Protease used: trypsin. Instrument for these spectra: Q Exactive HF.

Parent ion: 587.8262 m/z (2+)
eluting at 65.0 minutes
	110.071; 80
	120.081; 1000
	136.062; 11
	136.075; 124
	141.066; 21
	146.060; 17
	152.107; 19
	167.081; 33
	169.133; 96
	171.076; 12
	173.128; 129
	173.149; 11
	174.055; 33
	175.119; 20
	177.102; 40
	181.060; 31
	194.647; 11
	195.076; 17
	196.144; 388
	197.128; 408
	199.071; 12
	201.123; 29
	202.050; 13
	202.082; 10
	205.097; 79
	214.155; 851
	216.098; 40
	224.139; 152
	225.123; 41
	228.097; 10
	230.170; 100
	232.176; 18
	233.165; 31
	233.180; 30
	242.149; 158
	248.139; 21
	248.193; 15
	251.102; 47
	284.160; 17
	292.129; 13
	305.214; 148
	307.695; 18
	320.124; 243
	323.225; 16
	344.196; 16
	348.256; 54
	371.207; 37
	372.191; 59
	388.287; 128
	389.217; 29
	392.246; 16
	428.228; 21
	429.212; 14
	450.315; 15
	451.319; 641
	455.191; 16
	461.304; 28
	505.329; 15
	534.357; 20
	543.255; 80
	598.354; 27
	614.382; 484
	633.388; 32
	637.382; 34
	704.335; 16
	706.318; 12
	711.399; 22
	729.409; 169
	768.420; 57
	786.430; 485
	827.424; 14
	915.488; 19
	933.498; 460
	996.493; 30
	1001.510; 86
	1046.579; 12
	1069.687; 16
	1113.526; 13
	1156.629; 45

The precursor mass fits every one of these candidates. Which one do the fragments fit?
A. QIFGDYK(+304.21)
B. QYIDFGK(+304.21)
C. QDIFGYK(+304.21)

A, sequence QIFGDYK(+304.21).

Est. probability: 0.99
Peak identities: 120.08 (imm. F), 136.08 (imm. Y), 177.10 (int FG-CO), 205.10 (int FG), 214.16 (a2), 224.14 (b2-H2O), 225.12 (b2-NH3), 242.15 (b2), 305.21 (cleaved tag), 320.12 (int FGD), 371.21 (b3-H2O), 372.19 (b3-NH3), 389.22 (b3), 428.23 (b4-H2O), 429.21 (b4-NH3), 451.32 (y1), 543.26 (b5-H2O), 614.38 (y2), 706.32 (b6-H2O), 711.40 (y3-H2O), 729.41 (y3), 768.42 (y4-H2O), 786.43 (y4), 915.49 (y5-H2O), 933.50 (y5), 1046.58 (y6)